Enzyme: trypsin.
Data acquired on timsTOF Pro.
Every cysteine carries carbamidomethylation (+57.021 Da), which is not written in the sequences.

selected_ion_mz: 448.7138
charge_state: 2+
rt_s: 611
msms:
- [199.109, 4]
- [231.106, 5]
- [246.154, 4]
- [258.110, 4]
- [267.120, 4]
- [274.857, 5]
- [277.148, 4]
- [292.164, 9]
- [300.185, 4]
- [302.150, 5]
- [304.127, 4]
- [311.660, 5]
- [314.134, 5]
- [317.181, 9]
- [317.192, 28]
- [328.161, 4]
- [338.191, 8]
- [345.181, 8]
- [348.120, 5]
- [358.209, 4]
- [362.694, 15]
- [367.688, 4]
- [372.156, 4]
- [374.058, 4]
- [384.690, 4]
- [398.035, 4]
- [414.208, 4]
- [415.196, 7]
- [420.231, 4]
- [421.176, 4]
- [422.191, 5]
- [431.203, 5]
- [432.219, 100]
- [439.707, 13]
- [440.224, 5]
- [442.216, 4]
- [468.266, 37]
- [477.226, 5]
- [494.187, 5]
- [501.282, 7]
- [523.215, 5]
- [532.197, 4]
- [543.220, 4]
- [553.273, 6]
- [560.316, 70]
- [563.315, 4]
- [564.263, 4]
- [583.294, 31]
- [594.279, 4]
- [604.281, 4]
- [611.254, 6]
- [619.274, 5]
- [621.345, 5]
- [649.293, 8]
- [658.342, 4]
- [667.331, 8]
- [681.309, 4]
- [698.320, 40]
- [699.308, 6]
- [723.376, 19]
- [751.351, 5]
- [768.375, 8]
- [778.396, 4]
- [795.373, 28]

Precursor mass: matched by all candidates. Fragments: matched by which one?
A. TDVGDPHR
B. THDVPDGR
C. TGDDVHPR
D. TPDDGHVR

Select D (TPDDGHVR). Matching b and y ions: 1 for A, 1 for B, 1 for C and 6 for D.

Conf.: confident, 98%
Fragment ions:
m/z 468.266: y4
m/z 583.294: y5 +D
m/z 698.320: y6 +D
m/z 795.373: y7 +P
m/z 199.109: b2 +TP
m/z 314.134: b3 +D
m/z 439.707: parent-H2O²⁺
Probable co-eluting peptide: GDYKDAAR, 2+, precursor 448.22. Ions: y2 246.154, y3 317.192, y4 432.219, y5 560.316, y6 723.376